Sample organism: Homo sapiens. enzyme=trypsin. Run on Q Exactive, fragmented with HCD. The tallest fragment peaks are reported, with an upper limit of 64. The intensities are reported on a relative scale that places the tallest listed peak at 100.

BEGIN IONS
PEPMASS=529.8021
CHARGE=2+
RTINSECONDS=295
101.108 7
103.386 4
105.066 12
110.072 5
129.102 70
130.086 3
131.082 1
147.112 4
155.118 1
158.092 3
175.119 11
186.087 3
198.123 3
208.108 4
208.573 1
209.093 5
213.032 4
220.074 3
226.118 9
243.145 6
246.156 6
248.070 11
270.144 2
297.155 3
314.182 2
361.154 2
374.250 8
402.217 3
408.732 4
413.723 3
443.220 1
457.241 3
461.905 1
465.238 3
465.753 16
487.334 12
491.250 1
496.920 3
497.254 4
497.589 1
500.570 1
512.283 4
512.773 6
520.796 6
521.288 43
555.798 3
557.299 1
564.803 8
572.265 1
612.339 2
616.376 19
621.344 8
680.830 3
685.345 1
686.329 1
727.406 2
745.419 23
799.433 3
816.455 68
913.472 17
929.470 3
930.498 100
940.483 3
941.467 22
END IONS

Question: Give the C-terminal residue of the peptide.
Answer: It is arginine (R).

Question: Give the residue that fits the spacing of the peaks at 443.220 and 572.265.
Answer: The gap amounts to 129.045; the matching residue is glutamate (E) at residue mass 129.043.

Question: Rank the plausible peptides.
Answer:
1) KNAEELKAR, 99%

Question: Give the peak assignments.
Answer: 175.119 = y1+; 246.156 = y2+; 374.250 = y3+; 487.334 = y4+; 616.376 = y5+; 745.419 = y6+; 816.455 = y7+; 408.732 = y7++; 930.498 = y8+; 465.753 = y8++; 243.145 = b2+; 314.182 = b3+; 443.220 = b4+; 572.265 = b5+; 685.345 = b6+; 158.092 = y1-NH3+; 727.406 = y6-H2O+; 799.433 = y7-NH3+; 913.472 = y8-NH3+; 457.241 = y8-NH3++; 226.118 = b2-NH3+; 297.155 = b3-NH3+; 101.108 = a1+; 520.796 = p-H2O++; 521.288 = p-NH3++; 186.087 = internal NA

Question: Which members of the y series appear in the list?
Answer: y1, y2, y3, y4, y5, y6, y7 and y8.

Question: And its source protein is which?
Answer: Apolipoprotein A-IV (APOA4, P06727), residues 247 to 255.

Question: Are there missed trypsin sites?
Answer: 2 in total, after K1 and K7.

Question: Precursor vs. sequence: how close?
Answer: Expected m/z 529.8013; deviation +1.5 ppm.